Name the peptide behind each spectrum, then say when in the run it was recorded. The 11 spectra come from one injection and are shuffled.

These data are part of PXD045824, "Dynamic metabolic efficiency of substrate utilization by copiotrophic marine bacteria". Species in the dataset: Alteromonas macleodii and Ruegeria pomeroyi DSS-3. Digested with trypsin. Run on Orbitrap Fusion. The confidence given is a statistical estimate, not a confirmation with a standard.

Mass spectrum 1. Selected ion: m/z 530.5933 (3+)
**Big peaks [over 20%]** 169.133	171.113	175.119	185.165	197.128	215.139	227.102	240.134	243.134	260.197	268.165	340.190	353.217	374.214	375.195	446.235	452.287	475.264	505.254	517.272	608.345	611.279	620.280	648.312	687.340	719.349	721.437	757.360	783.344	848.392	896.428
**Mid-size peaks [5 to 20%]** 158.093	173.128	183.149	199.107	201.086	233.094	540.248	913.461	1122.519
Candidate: EMTPVAIEAMAAAER
Match probability: 0.99
Not ruled out: -
Peaks accounted for:
y5	517.272
y1	175.119
y4	446.235
y6	648.312
internal PVA	268.165
y7	719.349
y3	375.195
y8	848.392
b6-H2O	611.279
a2	233.094
y1-NH3	158.093
b5-H2O	540.248
Looks chimeric with: LGVTVPEIYDMQAR (3+, m/z 531.28): b2 171.113, y3 374.214, y4 505.254, y5 620.280, y6 783.344, y7 896.428, y9 1122.519
RT: 103.2 min

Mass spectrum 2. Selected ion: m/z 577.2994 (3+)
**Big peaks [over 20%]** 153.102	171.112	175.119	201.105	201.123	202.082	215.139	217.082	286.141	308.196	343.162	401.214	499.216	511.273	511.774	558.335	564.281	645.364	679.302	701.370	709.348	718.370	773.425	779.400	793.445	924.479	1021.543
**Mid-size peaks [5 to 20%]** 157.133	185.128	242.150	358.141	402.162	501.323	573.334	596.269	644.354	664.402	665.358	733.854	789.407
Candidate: SNEAPPLPMEYGALIK
Match probability: 0.99
Not ruled out: -
Peaks accounted for:
internal PPL	308.196
y7	793.445
y9	1021.543
b7	709.348
b2	202.082
b5	499.216
y8	924.479
y9(2+) iso1	511.774
y9(2+)	511.273
internal GAL	242.150
b6	596.269
y6	664.402
b4	402.162
internal PME	358.141
Looks chimeric with: DGLGIIENAAQSGALAAR (3+, m/z 576.31): y1 175.119, b3 286.141, b4 343.162, y6 558.335, y7 645.364, y8 773.425
RT: 107.3 min

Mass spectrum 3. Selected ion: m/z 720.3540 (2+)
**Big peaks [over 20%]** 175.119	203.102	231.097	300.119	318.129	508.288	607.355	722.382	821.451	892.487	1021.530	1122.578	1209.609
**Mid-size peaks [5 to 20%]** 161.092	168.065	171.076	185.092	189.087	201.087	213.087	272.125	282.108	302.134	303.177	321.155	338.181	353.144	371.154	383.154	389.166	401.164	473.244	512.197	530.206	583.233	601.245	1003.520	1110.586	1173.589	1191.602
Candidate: TESTEAVDVGLYR
Match probability: 0.99
Not ruled out: -
Peaks accounted for:
a2	203.102
b2	231.097
y5	607.355
y11	1209.609
y8	892.487
y6	722.382
y7	821.451
y9	1021.530
y4	508.288
b3-H2O	300.119
y10	1122.578
b3	318.129
y1	175.119
internal ST-H2O	171.076
b4-H2O	401.164
y2	338.181
b2-H2O	213.087
internal STEA	389.166
y2-NH3	321.155
y9-H2O	1003.520
internal ST	189.087
b6-H2O	601.245
internal TEA	302.134
y11-H2O	1191.602
b5-H2O	530.206
internal ST-CO	161.092
internal DVG	272.125
internal EA	201.087
RT: 73.6 min

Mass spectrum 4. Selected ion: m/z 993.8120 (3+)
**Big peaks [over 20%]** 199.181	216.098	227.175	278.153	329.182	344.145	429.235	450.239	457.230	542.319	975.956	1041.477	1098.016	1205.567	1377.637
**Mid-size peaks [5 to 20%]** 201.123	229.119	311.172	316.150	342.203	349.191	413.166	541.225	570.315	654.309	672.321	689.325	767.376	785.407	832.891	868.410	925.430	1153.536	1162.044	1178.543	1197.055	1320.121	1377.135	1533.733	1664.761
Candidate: ILDDISQLMTNAMGVAQGARDEAETAMK
Match probability: 0.99
Not ruled out: -
Peaks accounted for:
b4	457.230
internal LDD	344.145
y23(2+)	1205.567
a2	199.181
y20(2+)	1041.477
y19(2+)	975.956
b2	227.175
y13	1377.637
y21(2+)	1098.016
y2	278.153
internal SQ	216.098
internal ISQ	329.182
y4	450.239
a5	542.319
a4	429.235
b3	342.203
y15	1533.733
y18(2+)	925.430
y22(2+)	1162.044
y3	349.191
y15(2+)	767.376
y26(2+)	1377.135
y23-NH3(2+)	1197.055
b7	785.407
internal IS	201.123
y22-NH3(2+)	1153.536
b5	570.315
internal LD	229.119
y11	1178.543
internal DIS	316.150
y17(2+)	868.410
y16	1664.761
y16(2+)	832.891
y13(2+)	689.325
internal ISQ-H2O	311.172
RT: 142.1 min

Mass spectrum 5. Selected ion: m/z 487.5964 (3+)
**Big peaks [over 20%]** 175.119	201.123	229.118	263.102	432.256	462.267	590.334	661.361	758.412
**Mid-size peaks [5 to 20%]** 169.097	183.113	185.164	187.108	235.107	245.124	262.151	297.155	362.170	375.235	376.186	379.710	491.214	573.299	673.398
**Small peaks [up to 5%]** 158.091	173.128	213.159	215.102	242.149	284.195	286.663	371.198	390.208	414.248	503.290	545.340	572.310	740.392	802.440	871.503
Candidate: DLFDVLPAQSISR
Match probability: 0.99
Not ruled out: -
Peaks accounted for:
a2	201.123
y7	758.412
y4	462.267
b2	229.118
internal FD	263.102
y1	175.119
y6	661.361
y7(2+)	379.710
internal FDV	362.170
b4	491.214
y2	262.151
y5-NH3	573.299
internal PAQ	297.155
y2-NH3	245.124
y3	375.235
internal PA	169.097
internal VL-CO	185.164
internal DV-CO	187.108
b3	376.186
internal FD-CO	235.107
y1-NH3	158.091
y5-H2O	572.310
internal DV	215.102
internal VL	213.159
y8	871.503
y7-NH3(2+)	371.198
y5-H2O(2+)	286.663
RT: 113.5 min

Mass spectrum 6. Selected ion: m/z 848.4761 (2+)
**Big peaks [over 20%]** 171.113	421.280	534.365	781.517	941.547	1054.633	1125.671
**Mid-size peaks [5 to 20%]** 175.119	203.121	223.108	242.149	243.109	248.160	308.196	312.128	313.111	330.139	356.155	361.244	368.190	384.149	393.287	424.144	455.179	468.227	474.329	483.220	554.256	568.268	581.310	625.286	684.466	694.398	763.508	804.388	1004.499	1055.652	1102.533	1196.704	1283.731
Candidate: AVAGNSAALC(+57.02)PPLIITK
Match probability: 0.99
Not ruled out: -
Peaks accounted for:
y7	781.517
y8	941.547
y10	1125.671
internal PPLI	421.280
y9	1054.633
b2	171.113
internal PPLII	534.365
y11	1196.704
y3	361.244
y2	248.160
internal PPL	308.196
y4	474.329
internal AGN	243.109
y12	1283.731
b7-NH3	554.256
y6	684.466
internal AGNS	330.139
internal LC(+57.02)PP	468.227
b3	242.149
y7-H2O	763.508
b6-NH3	483.220
RT: 92.3 min

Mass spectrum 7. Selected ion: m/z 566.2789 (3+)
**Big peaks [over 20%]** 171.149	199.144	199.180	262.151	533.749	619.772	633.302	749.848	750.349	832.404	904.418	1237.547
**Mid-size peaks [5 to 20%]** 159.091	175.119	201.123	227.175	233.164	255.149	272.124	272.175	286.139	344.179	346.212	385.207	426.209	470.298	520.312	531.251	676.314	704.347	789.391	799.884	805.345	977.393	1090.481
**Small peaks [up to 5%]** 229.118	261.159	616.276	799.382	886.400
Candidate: VVFLGDYTDRGPDSR
Match probability: 0.99
Not ruled out: -
Peaks accounted for:
y2	262.151
a2	171.149
y13(2+) iso1	750.349
y13(2+)	749.848
b2	199.144
y11(2+)	619.772
y9(2+)	533.749
y12(2+)	676.314
internal FL-CO	233.164
y1	175.119
y6(2+)	344.179
internal LGD	286.139
b3	346.212
y5	531.251
internal DRGP	426.209
y14(2+) iso1	799.884
y14(2+)	799.382
y8-NH3	886.400
internal FL	261.159
RT: 79.4 min

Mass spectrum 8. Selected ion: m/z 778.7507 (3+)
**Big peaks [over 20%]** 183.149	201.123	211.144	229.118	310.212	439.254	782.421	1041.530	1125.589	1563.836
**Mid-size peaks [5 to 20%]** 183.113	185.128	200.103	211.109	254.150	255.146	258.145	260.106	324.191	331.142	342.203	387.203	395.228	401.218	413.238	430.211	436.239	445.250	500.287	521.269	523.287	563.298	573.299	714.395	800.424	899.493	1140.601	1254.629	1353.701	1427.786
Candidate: EVIAAGMVPIVEPEVNIHSTTK
Match probability: 0.99
Not ruled out: -
Peaks accounted for:
y10	1125.589
b2	229.118
a2	201.123
internal PI	211.144
internal PI-CO	183.149
y14	1563.836
y14(2+)	782.421
internal PIVE	439.254
internal VPI	310.212
y11	1254.629
b3-H2O	324.191
y12	1353.701
y5	573.299
b3	342.203
y10(2+)	563.298
internal AGM	260.106
internal AAGM	331.142
b4-H2O	395.228
b6-H2O	523.287
internal IA	185.128
b2-H2O	211.109
y4	436.239
b4	413.238
y7	800.424
y8	899.493
internal AAG	200.103
RT: 100.8 min

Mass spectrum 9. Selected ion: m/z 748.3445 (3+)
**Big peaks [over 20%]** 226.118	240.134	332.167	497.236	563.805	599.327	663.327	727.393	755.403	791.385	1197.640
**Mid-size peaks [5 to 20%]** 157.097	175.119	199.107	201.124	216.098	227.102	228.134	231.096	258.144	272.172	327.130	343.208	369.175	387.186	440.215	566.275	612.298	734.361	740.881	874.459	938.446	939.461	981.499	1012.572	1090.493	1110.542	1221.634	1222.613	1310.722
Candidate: GVTEPQPTFSTC(+57.02)FGAPFM(+15.99)PR
Match probability: 0.99
Not ruled out: -
Peaks accounted for:
y5-CH4SO	599.327
y5	663.327
internal GAP	226.118
y7-CH4SO	727.393
y7	791.385
y5(2+)	332.167
b3-H2O	240.134
y8-CH4SO	874.459
b4-H2O	369.175
y2	272.172
y8	938.446
y1	175.119
b3	258.144
b2	157.097
b9-H2O	939.461
y4	566.275
b6	612.298
b4	387.186
y6	734.361
RT: 104.9 min

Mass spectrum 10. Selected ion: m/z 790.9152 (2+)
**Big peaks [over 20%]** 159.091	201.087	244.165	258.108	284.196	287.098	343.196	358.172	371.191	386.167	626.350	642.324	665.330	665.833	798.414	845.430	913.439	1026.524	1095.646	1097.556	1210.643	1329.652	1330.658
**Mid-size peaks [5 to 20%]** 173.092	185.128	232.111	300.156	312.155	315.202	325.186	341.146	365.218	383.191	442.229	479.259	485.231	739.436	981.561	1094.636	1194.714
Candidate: AEGLIAIDGVYNAFK
Match probability: 0.99
Not ruled out: -
Peaks accounted for:
b3	258.108
a4	343.196
y10	1097.556
b2	201.087
b4	371.191
y8	913.439
internal GLI	284.196
y9	1026.524
y7	798.414
y11	1210.643
y5	642.324
a2	173.092
y4	479.259
internal EGL	300.156
y3	365.218
Looks chimeric with: DGNVVIELLPDVAPK (2+, m/z 789.94): y2 244.165, b3 287.098, y3 315.202, b4 386.167, b5 485.231, y6 626.350, y7 739.436, y9 981.561, y10 1094.636
RT: 120.3 min

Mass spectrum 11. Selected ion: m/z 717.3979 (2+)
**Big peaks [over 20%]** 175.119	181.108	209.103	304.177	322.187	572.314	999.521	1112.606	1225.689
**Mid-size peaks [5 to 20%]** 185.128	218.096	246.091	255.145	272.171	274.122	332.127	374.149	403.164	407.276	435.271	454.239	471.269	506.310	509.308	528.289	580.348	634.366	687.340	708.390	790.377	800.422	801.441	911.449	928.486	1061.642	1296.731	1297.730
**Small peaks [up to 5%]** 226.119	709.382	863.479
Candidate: HALLAQLDTPQAR
Match probability: 0.99
Not ruled out: -
Peaks accounted for:
b2	209.103
b3-H2O	304.177
y5	572.314
b3	322.187
y11	1225.689
y9	999.521
a2	181.108
y10	1112.606
y1	175.119
y8	928.486
b4	435.271
y12 iso1	1297.730
y12	1296.731
y4	471.269
y6	687.340
y7	800.422
b5	506.310
y4-NH3	454.239
prec-H2O(2+)	708.390
a4	407.276
b6	634.366
internal AL	185.128
y8-NH3	911.449
internal PQ	226.119
RT: 69.7 min